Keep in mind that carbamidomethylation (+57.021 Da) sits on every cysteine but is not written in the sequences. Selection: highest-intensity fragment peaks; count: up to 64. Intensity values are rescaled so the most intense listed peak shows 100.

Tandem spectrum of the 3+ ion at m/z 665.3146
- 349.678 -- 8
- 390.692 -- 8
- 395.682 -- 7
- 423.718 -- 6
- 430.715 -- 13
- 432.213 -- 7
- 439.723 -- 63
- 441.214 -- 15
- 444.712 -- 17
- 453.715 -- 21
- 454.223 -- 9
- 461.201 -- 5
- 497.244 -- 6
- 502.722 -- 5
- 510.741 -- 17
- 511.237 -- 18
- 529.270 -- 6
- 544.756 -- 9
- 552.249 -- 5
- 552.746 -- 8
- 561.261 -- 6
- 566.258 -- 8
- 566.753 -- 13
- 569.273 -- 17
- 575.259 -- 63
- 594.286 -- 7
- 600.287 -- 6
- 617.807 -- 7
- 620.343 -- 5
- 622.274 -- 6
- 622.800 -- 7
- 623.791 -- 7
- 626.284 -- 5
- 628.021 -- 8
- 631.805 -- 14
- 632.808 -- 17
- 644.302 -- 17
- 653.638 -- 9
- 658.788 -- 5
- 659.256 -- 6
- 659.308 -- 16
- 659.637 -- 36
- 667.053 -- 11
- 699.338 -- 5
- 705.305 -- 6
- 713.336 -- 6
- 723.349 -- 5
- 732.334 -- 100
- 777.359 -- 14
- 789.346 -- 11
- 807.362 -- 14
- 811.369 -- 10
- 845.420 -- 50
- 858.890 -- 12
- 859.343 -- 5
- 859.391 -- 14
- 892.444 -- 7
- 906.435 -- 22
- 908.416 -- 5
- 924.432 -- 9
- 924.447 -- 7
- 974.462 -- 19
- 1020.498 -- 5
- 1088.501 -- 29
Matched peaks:
- y3, 441.214
- b7-H2O++, 444.712
- b7++, 453.715
- b8++, 510.741
- b4, 529.270
- y8++, 544.756
- y4-NH3, 552.249
- b9-H2O++, 566.258
- b9-NH3++, 566.753
- y4, 569.273
- b9++, 575.259
- y9++, 594.286
- b10-H2O++, 622.800
- b5-H2O, 626.284
- b10++, 631.805
- b5, 644.302
- parent-H2O+++, 659.308
- parent-NH3+++, 659.637
- b11++, 713.336
- y5, 732.334
- b12++, 777.359
- b6-H2O, 789.346
- b6, 807.362
- y6, 845.420
- b13++, 858.890
- b13++ isotope, 859.391
- b7, 906.435
- b14++, 924.432
- y7, 974.462
- y8, 1088.501
Putative peptide: ERKDDYVNELYQYMK
Confidence in the match: 0.99
Chemical formula: C88H132N22O29S
Monoisotopic mass: 1992.9251 Da
Mass error: -1.6 ppm
Share of listed intensity explained: 66%
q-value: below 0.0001
Protein match: tRNA--hydroxylase (NU08_1981, A0A444VZZ5)
Neutral mass: 1992.922 Da
Order taken from the database: E1-D4

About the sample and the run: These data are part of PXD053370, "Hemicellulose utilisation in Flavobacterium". The sample was prepared from Flavobacterium sp. F52. The sample: strain: DSM2064 (UW101); material: whole cells; medium: minimal A medium with glucose. Digest: trypsin. Measured on Orbitrap Fusion.